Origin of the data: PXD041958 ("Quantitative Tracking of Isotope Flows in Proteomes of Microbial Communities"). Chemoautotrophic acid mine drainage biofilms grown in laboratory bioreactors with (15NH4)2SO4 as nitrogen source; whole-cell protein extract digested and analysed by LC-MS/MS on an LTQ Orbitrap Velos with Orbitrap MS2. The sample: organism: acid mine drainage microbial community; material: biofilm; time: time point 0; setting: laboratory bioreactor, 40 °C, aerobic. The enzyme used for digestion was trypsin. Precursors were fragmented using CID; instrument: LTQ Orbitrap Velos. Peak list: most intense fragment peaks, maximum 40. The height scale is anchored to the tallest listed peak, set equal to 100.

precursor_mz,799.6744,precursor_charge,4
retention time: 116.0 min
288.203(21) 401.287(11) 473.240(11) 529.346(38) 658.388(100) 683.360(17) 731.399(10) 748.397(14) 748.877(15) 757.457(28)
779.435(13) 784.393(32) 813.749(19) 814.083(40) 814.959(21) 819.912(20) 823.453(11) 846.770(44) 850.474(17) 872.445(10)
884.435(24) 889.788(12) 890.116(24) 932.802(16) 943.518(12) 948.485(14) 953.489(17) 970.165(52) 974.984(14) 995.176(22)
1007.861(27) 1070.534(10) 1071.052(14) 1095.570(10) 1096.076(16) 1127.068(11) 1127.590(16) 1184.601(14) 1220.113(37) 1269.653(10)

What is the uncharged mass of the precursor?
3194.668 Da [(m/z − 1.00728) × 4].

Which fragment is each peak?
y2 288.203, y3 401.287, internal PFLD 473.240, y4 529.346, y5 658.388, b12^2+ 683.360, b13^2+ 748.877, y6 757.457, y13^2+ 779.435, b14^2+ 784.393, b22^3+ 813.749, b22^3+ M+1 814.083, y14^2+ 814.959, b15^2+ 819.912, b23^3+ 846.770, y15^2+ 850.474, b16^2+ 884.435, b24^3+ 889.788, b24^3+ M+1 890.116, y8 943.518, b17^2+ 948.485, b26^3+ 970.165, y26^3+ 995.176, b27^3+ 1007.861, b19^2+ 1070.534, b21^2+ 1184.601, b22^2+ 1220.113, b23^2+ 1269.653

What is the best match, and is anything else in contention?
VILYVHPDVEAEMAAEKPFLDAVQ(deam)QIIR
Confidence: 95%

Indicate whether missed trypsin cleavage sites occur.
Count: 0.

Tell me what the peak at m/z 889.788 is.
For m/z 889.788, the assignment is b24^3+: the first 24 residues (VILYVHPDVEAEMAAEKPFLDAVQ), charge 3+.

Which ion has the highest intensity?
What appears at m/z 658.388 is y5, namely the last 5 residues (QQIIR), charge 1+.